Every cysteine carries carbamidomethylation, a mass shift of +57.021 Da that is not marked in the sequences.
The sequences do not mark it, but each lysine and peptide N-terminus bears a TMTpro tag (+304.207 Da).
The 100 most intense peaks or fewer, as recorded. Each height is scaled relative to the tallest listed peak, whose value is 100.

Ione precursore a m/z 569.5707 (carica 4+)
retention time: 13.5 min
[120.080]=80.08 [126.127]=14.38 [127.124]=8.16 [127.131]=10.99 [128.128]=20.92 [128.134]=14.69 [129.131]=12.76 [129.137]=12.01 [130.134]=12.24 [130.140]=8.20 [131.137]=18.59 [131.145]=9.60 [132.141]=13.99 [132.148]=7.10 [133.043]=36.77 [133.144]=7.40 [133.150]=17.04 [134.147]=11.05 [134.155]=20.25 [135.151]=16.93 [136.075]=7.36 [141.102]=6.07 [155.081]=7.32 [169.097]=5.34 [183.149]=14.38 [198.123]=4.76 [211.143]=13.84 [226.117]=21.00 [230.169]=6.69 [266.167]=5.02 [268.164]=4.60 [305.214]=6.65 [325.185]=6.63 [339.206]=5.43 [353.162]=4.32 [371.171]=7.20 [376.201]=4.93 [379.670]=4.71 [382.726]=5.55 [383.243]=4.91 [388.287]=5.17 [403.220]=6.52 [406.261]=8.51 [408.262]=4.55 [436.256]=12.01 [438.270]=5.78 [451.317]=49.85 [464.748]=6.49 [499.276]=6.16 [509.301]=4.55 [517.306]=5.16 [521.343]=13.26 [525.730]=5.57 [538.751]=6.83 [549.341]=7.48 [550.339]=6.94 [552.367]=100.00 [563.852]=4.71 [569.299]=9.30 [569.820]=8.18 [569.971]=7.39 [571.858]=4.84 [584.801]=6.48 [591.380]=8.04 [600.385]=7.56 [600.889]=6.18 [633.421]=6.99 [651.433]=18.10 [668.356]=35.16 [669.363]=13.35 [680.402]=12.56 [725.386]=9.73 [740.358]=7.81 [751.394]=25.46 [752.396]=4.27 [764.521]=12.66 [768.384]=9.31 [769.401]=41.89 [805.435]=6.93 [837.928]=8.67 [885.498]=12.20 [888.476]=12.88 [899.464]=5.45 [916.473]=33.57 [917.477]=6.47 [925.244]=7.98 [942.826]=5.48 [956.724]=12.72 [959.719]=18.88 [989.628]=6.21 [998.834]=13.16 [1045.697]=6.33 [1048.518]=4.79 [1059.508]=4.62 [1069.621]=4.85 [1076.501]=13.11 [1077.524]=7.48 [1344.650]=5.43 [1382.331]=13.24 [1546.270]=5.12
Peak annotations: 451.317 y1 +K, 552.367 y2 +T, 651.433 y3 +V, 764.521 y4 +L, 989.628 y7 +GPA, 600.385 y9++ +PL, 680.402 y10++ +C, 406.261 b1 +T, 668.356 b3 +FD, 769.401 b4 +T, 916.473 b5 +F, 1076.501 b6 +C, 633.421 y3-H2O, 591.380 y9-H2O++, 751.394 b4-H2O, 888.476 a5, 141.102 internal PA-CO, 155.081 internal GP, 169.097 internal PA, 183.149 internal PL-CO, 211.143 internal PL, 226.117 internal GPA, 268.164 internal PLG, 371.171 internal CPL, 436.256 internal PLGPA, 549.341 internal PLGPAL, 120.080 F immonium, 133.043 C(cam) immonium, 305.214 intact tag, 126.127 reporter, 127.124 reporter, 127.131 reporter, 128.128 reporter, 128.134 reporter, 129.131 reporter, 129.137 reporter, 130.134 reporter, 130.140 reporter, 131.137 reporter, 131.145 reporter, 132.141 reporter, 132.148 reporter, 133.144 reporter, 133.150 reporter, 134.147 reporter, 134.155 reporter, 135.151 reporter, 600.889 y9++ M+1, 669.363 b3 M+1, 752.396 b4-H2O M+1, 917.477 b5 M+1
Best hit: TFDTFCPLGPALVTK [very strong]
Formula: C93[13C]14H169N19[15N]4O28S; Share of listed intensity explained: 72%; Cleavages seen: 10 of 14; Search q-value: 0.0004; Observed mass: 2274.254 Da

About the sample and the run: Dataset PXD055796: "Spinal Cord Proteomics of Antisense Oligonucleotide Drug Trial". Material from Homo sapiens was analysed. The sample: run type: fraction series; material: spinal cord tissue; extract: high-pH reversed-phase peptide fraction; fraction: 28. Peptides were generated by digestion with trypsin. Fragmentation by HCD; spectra measured on Orbitrap Astral.